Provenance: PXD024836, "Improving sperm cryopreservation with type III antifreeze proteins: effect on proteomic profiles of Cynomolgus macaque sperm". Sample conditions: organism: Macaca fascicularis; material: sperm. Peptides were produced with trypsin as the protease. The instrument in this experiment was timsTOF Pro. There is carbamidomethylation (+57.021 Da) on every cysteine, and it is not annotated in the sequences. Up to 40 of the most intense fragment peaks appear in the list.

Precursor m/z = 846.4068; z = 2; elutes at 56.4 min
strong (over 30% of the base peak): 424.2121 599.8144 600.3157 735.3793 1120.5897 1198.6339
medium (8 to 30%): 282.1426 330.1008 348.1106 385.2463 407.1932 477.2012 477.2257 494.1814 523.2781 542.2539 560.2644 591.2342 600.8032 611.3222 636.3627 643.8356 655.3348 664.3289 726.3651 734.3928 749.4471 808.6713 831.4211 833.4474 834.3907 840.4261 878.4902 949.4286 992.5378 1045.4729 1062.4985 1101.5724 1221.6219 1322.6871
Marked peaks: 348.1106 is b3-H2O; 385.2463 is y3; 494.1814 is b4; 591.2342 is b5; 599.8144 is y10^2+; 600.3157 is y10^2+ M+1; 655.3348 is y11-NH3^2+; 734.3928 is y5; 833.4474 is y6; 1101.5724 is y9; 1198.6339 is y10
Candidate peptides:
  DSYQPPGNVYWPLR 60%
Precursor neutral mass: 1690.799 Da